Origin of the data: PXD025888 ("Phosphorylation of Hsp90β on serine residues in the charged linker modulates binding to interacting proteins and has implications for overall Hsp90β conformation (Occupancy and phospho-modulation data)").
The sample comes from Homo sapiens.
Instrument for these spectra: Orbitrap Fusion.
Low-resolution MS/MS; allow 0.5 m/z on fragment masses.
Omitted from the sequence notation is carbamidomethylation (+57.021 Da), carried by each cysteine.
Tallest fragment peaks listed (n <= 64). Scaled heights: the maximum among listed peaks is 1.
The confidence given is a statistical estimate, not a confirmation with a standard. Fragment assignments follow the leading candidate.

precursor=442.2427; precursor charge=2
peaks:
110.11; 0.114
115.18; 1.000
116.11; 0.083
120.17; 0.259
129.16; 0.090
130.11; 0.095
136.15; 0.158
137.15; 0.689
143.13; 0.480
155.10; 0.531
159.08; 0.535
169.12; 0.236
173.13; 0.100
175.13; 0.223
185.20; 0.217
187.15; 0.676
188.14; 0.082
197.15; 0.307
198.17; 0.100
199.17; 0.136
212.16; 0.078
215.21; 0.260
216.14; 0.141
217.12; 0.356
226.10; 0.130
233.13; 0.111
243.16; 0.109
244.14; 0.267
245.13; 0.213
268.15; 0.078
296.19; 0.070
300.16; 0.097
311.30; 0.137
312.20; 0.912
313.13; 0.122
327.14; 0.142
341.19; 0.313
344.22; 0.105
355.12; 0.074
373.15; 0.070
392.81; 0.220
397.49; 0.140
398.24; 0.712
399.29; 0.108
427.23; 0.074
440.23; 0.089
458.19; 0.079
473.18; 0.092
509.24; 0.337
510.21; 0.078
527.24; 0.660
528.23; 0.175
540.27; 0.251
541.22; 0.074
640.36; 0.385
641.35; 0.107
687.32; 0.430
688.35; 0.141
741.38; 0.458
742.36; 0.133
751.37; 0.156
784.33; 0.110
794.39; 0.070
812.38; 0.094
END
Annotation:
155.10,y1 +K[+8.0142]
341.19,y2 +W
398.24,y3 +G
527.24,y4 +E
640.36,y5 +L
741.38,y6 +T
812.38,y7 +A
143.13,b2 +AA
244.14,b3 +T
137.15,y1-H2O
794.39,y7-H2O
226.10,b3-H2O
115.18,a2
458.19,a5
159.08,Imm-W
399.29,y3 iso1
528.23,y4 iso1
641.35,y5 iso1
742.36,y6 iso1
Peptide candidates:
1) AATLEGWK[+8.0142] (firm)
Mods: a heavy SILAC label on K8
Formula: C34[13C]6H62N8[15N]2O12
Theoretical neutral mass: 882.4691 Da
Cleavages seen: 7 of 7
Protein match: Nuclear pore complex protein Nup107 (NUP107, P57740)
Neutral mass: 882.471 Da